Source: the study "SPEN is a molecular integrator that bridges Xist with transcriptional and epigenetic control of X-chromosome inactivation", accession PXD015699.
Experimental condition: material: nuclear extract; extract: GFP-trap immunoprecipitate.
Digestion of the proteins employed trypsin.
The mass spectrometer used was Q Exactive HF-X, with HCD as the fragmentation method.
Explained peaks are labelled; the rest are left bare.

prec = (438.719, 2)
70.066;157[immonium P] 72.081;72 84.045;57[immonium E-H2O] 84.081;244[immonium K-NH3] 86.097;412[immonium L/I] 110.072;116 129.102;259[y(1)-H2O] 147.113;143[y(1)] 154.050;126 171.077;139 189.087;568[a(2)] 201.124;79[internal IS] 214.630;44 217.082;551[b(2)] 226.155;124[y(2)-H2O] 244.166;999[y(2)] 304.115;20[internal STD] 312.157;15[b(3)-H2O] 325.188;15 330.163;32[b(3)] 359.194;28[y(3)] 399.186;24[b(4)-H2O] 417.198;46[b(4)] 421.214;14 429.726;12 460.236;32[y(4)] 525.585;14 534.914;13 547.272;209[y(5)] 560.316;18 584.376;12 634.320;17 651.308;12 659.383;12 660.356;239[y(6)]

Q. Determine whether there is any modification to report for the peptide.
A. No, nothing to report.

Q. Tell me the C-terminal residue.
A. K = lysine.

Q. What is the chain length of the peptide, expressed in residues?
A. It has 8 residues.

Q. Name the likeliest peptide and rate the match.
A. SEISTDPK, 99%

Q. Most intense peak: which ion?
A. m/z 244.166 = y(2); the last 2 residues (PK), charge 1+.

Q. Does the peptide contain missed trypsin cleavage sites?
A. None were missed.

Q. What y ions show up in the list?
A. y1, y2, y3, y4, y5 and y6.